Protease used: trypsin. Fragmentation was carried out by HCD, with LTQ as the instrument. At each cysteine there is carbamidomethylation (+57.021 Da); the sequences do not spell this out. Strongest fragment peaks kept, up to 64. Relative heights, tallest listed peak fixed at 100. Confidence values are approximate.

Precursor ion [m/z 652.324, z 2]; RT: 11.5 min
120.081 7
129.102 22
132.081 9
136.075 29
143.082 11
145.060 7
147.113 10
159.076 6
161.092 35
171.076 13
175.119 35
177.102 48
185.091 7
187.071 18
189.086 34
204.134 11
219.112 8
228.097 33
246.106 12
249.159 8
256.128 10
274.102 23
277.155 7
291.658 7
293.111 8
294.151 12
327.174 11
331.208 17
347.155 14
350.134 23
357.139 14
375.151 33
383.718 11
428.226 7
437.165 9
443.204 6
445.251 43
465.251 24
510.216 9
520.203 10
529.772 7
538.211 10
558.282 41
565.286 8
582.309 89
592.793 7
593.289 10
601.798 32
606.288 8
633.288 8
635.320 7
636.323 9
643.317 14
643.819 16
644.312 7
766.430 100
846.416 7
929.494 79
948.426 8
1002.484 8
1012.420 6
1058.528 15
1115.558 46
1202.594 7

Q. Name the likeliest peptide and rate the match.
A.
* TSGEYLAHNGVR (confidence 0.99)

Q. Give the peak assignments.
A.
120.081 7 unassigned
129.102 22 unassigned
132.081 9 unassigned
136.075 29 Imm-Y
143.082 11 unassigned
145.060 7 int(SG)
147.113 10 unassigned
159.076 6 int(GE-CO)
161.092 35 a2
171.076 13 b2-H2O
175.119 35 y1
177.102 48 unassigned
185.091 7 unassigned
187.071 18 int(GE)
189.086 34 b2
204.134 11 unassigned
219.112 8 unassigned
228.097 33 b3-H2O
246.106 12 b3
249.159 8 int(YL-CO)
256.128 10 unassigned
274.102 23 int(SGE)
277.155 7 int(YL)
291.658 7 unassigned
293.111 8 int(EY)
294.151 12 unassigned
327.174 11 y6++
331.208 17 y3
347.155 14 a4
350.134 23 int(GEY)
357.139 14 b4-H2O
375.151 33 b4
383.718 11 y7++
428.226 7 y4-NH3
437.165 9 int(SGEY)
443.204 6 unassigned
445.251 43 y4
465.251 24 y8++
510.216 9 a5
520.203 10 b5-H2O
529.772 7 y9++
538.211 10 b5
558.282 41 y10++
565.286 8 y5-NH3
582.309 89 y5
592.793 7 y11-H2O++
593.289 10 y11-NH3++
601.798 32 y11++
606.288 8 unassigned
633.288 8 b6-H2O
635.320 7 unassigned
636.323 9 y6-NH3
643.317 14 prec-H2O++
643.819 16 prec-H2O++ iso1
644.312 7 unassigned
766.430 100 y7
846.416 7 unassigned
929.494 79 y8
948.426 8 unassigned
1002.484 8 unassigned
1012.420 6 unassigned
1058.528 15 y9
1115.558 46 y10
1202.594 7 y11